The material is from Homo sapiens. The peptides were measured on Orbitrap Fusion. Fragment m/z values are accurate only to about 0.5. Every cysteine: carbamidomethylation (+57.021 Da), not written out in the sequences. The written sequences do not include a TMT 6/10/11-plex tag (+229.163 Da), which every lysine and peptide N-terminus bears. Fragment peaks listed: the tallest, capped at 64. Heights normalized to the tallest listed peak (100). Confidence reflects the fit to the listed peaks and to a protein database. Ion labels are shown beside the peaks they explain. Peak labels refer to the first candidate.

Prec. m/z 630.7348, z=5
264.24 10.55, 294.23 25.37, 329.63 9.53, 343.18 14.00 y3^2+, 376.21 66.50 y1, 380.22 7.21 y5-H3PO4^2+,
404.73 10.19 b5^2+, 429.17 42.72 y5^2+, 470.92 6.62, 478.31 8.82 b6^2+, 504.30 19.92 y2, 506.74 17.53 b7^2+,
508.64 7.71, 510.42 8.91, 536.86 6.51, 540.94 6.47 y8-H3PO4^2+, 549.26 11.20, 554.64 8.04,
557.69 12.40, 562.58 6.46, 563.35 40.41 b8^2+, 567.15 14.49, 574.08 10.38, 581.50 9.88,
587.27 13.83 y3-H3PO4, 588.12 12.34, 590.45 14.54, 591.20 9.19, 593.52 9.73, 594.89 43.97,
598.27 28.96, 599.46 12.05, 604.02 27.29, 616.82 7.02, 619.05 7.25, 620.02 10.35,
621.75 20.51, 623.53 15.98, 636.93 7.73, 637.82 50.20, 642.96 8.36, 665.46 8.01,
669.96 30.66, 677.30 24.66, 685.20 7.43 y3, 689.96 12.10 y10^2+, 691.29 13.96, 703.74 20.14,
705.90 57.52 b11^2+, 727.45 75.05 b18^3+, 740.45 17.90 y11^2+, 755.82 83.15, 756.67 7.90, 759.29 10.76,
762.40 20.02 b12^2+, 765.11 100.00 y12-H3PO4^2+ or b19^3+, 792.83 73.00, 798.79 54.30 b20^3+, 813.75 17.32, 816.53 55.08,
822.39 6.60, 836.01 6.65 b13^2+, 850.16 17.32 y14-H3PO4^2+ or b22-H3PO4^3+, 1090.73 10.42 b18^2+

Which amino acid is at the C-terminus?
The residue is lysine (K).

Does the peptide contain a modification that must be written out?
Yes, it is modified: oxidation on M13 and phosphorylation on T22.

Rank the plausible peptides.
  VIHDNFGIVEGLM(ox)TTVHAITAT(ph)QK, 95%

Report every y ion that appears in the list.
y1, y2, y3, y5, y10 and y11.

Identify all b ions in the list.
b5, b6, b7, b8, b11, b12, b13, b18 and b20.

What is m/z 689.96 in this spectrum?
m/z: 689.96 | Ion: y10^2+ | Description: the last 10 residues (TVHAITATQK), charge 2+

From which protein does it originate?
Glyceraldehyde-3-phosphate dehydrogenase (GAPDH, P04406), residues 163 to 186.